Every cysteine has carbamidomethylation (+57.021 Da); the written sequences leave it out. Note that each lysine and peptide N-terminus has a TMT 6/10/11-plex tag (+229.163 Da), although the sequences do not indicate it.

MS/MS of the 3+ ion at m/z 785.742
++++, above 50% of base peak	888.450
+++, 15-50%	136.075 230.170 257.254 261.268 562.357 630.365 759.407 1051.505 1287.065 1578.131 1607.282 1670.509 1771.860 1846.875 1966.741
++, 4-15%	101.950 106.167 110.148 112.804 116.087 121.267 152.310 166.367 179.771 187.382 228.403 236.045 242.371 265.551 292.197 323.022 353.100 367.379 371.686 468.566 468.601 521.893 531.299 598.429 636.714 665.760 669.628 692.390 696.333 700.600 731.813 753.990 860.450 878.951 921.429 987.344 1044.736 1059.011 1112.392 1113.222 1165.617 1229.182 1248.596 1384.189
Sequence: VDSVEEYQSIVDAEWK
Chance of being right: 0.90
Other candidates: none found
PTMs: only the fixed ones; Elemental formula: C100[13C]8H165N21[15N]2O35; Matched intensity: 34%; Bond coverage: 6 of 15; Organism: Mytilus galloprovincialis; Order not fixed by the main ion series: V1-S3, Q8-E14, W15-K16
Peak annotations: 136.075 imm. Y, 230.170 intact tag, 531.299 b(3), 562.357 y(2), 630.365 b(4), 759.407 b(5), 860.450 a(6), 888.450 b(6), 1051.505 b(7), 1248.596 b(9)-H2O

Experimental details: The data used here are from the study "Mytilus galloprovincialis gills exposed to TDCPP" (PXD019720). Sample organism: Mytilus galloprovincialis. The sample: run type: fraction series; material: gills; mixed conditions: control, solvent control (acetone) and TDCPP 10 µg/L at 7 and 28 days; extract: high pH reversed-phase peptide fraction; fraction: fraction 3. Proteolytic enzyme: trypsin. Tandem mass spectra were obtained on LTQ Orbitrap Elite.